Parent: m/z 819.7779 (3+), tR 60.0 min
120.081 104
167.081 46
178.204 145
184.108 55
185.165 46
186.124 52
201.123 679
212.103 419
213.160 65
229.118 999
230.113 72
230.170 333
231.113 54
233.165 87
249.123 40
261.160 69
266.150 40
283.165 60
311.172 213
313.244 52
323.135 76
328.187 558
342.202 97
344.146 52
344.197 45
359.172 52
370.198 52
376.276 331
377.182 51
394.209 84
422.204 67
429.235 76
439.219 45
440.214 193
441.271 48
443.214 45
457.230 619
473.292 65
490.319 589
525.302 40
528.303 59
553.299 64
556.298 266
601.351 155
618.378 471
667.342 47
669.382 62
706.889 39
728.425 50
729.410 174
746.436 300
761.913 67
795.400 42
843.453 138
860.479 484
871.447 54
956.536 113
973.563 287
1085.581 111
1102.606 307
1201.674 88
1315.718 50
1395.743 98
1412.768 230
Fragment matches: imm F at 120.081, PN-CO internal at 184.108, IV-CO internal at 185.165, a2 at 201.123, PN internal at 212.103, IV internal at 213.160, b2 at 229.118, TQ internal at 230.113, intact tag at 230.170, FT-H2O internal at 231.113, LF-CO internal at 233.165, FT internal at 249.123, LF internal at 261.160, PNV internal at 311.172, b3 at 328.187, IVE internal at 342.202, FTQ-H2O internal at 359.172, y1 at 376.276, FTQ internal at 377.182, a4 at 429.235, b4-H2O at 439.219, PNVE internal at 440.214, IVEV internal at 441.271, b4 at 457.230, y2-NH3 at 473.292, y2 at 490.319, a5 at 528.303, PNVEL internal at 553.299, b5 at 556.298, y3 at 618.378, PNVELN internal at 667.342, b6 at 669.382, y10++ at 706.889, y4-H2O at 728.425, y4-NH3 at 729.410, y4 at 746.436, y11-H2O++ at 761.913, y5-NH3 at 843.453, y5 at 860.479, y6-NH3 at 956.536, y6 at 973.563, y7-NH3 at 1085.581, y7 at 1102.606, y8 at 1201.674, y9 at 1315.718, y10-NH3 at 1395.743, y10 at 1412.768
Plausible peptides:
  DIVEVLFTQPNVELNQQNK(+229.16): 99%
Modifications: a TMT 6/10/11-plex tag on K19; Chemical formula: C106[13C]4H178N27[15N]O35; Error: +0.2 ppm; Explained intensity: 90%; Backbone bonds with an ion: 15 of 18; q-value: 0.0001; Precursor neutral mass: 2456.312 Da

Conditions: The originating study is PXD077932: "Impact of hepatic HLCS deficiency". The analysed material came from Mus musculus. Proteolysis was carried out with trypsin. Data were collected with HCD fragmentation on Orbitrap Fusion Lumos.